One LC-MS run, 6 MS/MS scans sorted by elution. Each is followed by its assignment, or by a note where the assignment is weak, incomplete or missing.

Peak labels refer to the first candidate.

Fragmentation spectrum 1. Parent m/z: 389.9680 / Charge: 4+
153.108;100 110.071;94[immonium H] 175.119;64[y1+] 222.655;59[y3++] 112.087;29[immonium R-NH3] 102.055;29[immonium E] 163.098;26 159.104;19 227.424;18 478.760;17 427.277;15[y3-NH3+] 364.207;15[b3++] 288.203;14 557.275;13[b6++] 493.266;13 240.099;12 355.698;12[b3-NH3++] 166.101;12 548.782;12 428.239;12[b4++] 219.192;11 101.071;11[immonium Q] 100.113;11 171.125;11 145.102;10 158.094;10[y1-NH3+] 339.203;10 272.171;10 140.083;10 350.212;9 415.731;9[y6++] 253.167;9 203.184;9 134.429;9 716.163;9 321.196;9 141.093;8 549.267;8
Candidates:
* [iTRAQ8plex]-HREQEELRR (confidence 30%)
* [iTRAQ8plex]-RHEQEERLR (confidence 25%)
* another sequence or form (confidence 45%)
More than one peptide fits the precursor and some of the fragments.

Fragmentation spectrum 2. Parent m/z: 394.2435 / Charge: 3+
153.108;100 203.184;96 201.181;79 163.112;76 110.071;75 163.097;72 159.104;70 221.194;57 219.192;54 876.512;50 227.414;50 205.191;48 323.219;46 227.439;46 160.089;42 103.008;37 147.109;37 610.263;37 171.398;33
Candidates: not identified

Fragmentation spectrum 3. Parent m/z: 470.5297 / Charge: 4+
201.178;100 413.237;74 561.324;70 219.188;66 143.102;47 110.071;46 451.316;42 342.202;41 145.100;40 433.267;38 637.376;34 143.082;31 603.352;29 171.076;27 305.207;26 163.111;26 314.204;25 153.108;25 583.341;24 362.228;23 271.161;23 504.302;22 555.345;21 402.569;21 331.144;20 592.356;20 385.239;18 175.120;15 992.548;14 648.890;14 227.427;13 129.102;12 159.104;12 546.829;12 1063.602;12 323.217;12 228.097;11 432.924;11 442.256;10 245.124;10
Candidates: none found

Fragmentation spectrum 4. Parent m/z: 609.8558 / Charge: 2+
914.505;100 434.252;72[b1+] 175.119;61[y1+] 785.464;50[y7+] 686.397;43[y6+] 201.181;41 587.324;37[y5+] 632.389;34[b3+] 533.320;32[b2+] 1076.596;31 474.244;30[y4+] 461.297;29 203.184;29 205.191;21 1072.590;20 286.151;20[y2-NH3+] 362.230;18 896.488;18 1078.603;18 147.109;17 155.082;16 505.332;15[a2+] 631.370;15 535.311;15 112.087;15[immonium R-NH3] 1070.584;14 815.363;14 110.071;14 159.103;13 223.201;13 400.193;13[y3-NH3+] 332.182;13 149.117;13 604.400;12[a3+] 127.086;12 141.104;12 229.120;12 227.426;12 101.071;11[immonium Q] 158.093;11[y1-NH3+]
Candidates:
* [iTRAQ8plex]-EVVLGNQR (confidence 90%)
Order not shown by the fragments: G5-Q7

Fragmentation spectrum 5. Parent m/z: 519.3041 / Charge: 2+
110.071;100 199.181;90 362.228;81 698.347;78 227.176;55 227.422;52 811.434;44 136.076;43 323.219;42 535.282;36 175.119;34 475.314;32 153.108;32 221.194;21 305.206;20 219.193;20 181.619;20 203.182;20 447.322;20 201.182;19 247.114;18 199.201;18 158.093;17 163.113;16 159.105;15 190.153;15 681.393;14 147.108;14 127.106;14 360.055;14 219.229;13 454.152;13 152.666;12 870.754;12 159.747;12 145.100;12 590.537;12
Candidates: unidentified

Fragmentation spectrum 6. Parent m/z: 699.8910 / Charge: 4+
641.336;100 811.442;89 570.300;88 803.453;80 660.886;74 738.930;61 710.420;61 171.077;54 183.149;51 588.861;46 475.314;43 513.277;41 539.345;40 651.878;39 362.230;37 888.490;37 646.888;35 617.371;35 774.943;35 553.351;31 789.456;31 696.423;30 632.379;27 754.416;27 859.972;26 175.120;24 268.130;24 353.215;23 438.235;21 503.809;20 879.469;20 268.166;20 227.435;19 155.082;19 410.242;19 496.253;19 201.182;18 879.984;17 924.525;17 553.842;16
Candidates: no reliable match

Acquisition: Organism(s): Capra hircus. Experimental condition: strain: Anhui white goat; material: ovary; itraq mix: prepubertal and pubertal ovaries. Digestion was done with trypsin. The peptides were measured on Q Exactive HF.